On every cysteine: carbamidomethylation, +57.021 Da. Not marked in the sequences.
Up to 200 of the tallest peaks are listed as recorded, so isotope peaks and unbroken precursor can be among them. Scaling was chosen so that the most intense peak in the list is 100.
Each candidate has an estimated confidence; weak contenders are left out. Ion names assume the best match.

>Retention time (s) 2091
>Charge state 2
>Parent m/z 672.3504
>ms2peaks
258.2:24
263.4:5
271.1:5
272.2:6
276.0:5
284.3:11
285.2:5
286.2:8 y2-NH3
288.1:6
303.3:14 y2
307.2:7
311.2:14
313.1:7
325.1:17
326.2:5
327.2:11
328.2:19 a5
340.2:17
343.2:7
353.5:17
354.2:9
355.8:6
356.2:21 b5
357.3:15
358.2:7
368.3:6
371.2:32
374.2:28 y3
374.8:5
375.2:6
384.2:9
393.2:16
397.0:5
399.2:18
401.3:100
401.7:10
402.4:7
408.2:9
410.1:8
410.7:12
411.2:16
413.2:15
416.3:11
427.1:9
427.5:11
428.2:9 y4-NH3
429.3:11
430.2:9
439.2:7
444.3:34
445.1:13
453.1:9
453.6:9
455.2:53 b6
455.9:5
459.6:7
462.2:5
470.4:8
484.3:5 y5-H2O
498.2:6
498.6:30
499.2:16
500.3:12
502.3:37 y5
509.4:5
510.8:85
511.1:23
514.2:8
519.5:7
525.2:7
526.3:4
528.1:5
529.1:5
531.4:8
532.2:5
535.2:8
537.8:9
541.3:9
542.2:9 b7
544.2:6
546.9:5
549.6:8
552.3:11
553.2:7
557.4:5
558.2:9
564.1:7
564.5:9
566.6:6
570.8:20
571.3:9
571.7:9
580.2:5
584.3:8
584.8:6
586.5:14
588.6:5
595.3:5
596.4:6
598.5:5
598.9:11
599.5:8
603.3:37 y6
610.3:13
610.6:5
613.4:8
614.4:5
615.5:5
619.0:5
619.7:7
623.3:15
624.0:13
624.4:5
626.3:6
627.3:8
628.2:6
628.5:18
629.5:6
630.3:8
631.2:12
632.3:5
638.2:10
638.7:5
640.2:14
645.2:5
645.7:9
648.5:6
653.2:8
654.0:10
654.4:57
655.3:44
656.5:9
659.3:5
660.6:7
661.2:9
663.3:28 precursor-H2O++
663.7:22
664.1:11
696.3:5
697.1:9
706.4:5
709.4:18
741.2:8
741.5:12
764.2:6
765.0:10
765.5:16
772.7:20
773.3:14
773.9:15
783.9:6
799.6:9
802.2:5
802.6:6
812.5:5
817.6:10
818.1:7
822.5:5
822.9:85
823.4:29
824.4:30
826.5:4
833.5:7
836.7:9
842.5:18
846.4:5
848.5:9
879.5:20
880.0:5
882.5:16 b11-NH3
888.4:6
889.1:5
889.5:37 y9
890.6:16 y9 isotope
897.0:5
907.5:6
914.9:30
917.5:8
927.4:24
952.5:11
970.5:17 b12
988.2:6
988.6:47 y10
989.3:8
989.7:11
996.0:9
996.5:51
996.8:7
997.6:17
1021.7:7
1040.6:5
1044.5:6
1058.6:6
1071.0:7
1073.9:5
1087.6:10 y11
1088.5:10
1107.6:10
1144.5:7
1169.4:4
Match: AGGAVVSQATGAAQR 0.99
Mods: none
Elemental formula: C54H94N20O20
Mass error: -6.8 ppm
Explained intensity: 16%
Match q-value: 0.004
Protein match: EF-hand domain-containing protein (AB1Y20_012167, A0AB34IQH5)
Precursor neutral mass: 1342.686 Da
Residues the ladder does not order: A1-A4, Q8-A9, G11-A12, Q14-R15

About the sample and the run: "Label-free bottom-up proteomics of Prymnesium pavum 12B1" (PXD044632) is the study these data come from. This sample is of Prymnesium parvum origin. Conditions of this sample: strain: 12B1; material: lyophilized cell pellet; extract: tryptic peptides (urea/SDS lysate). Protein cleavage by trypsin. Acquired on Orbitrap Fusion with CID. Fragment m/z values are accurate only to about 0.5.